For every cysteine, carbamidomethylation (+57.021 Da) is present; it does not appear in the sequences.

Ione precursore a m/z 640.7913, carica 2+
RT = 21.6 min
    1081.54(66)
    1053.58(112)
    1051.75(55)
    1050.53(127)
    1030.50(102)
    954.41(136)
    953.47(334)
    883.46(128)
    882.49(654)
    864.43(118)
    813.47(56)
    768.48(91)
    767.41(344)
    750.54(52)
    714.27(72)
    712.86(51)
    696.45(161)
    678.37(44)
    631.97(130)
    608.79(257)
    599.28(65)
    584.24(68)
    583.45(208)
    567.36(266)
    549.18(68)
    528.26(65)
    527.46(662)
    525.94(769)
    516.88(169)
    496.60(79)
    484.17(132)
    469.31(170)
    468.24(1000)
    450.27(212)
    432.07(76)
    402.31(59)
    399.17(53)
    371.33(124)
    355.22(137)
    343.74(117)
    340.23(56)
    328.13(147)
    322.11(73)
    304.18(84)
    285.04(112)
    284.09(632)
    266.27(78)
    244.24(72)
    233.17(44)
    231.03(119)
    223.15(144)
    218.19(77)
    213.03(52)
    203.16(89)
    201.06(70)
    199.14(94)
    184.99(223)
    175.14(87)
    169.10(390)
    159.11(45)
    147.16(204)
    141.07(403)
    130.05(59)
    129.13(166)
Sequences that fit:
#1 DDPADAEVPSHK (confident)
Modified residues: none
Chemical formula: C53H81N15O22
Calculated mass: 1279.5681 Da
Error: -0.0 ppm
Matched intensity: 62%
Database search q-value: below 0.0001
From protein: Proline--tRNA ligase (proS, A0QVM0)
Location: 15-26
Protein's organism: Mycolicibacterium smegmatis
Measured neutral mass: 1279.568 Da
Order not fixed by the main ion series: none
Peaks accounted for:
y1-18	129.13
y1	147.16
a2	203.16
b2-18	213.03
b2	231.03
y2-18	266.27
y2	284.09
b3	328.13
y3	371.33
b4	399.17
y4-18	450.27
y4	468.24
y4+i	469.31
y10-18(2+)	516.88
y10(2+)	525.94
y5	567.36
y11(2+)	583.45
prec-18(2+)	631.97
y6-18	678.37
y6	696.45
b7	714.27
y7-17	750.54
y7	767.41
y7+i	768.48
b8	813.47
y8-18	864.43
y8	882.49
y8+i	883.46
y9	953.47
y9+i	954.41
y10	1050.53

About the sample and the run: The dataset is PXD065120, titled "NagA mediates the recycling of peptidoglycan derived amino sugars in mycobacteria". Organism: Mycolicibacterium smegmatis. Recorded for this sample: material: whole cells; medium: Middlebrook 7H9; time: mid-exponential phase (OD600 0.8); genotype: nagA deletion mutant. Proteins were proteolysed with trypsin. The data come from Orbitrap Fusion. Fragments were measured at unit resolution, so match them within 0.5 m/z.